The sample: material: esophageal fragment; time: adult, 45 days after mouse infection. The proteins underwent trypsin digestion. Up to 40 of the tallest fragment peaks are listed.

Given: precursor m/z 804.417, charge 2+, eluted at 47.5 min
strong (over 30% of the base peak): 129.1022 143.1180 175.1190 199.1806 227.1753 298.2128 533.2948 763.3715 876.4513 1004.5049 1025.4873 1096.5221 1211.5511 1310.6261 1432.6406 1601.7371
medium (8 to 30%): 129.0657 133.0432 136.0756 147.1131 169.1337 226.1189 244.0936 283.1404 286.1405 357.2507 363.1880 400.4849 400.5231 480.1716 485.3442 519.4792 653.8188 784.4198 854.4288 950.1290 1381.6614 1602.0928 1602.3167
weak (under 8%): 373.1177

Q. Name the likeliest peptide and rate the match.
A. LLAVDAGNTGYGISEK
Confidence in the match: very high, 99%

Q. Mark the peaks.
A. 227.1753: b2 | 199.1806: a2 | 298.2128: b3 | 1211.5511: y12 | 129.1022: y1-H2O | 1310.6261: y13 | 533.2948: y5 | 1096.5221: y11 | 1025.4873: y10 | 147.1131: y1 | 363.1880: y3 | 1381.6614: y14 | 244.0936: internal DAG | 854.4288: y8 | 286.1405: internal AVD | 136.0756: Imm-Y | 129.0657: internal AG

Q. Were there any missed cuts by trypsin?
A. There are none.

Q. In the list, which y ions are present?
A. y1, y3, y5, y8, y10, y11, y12, y13 and y14.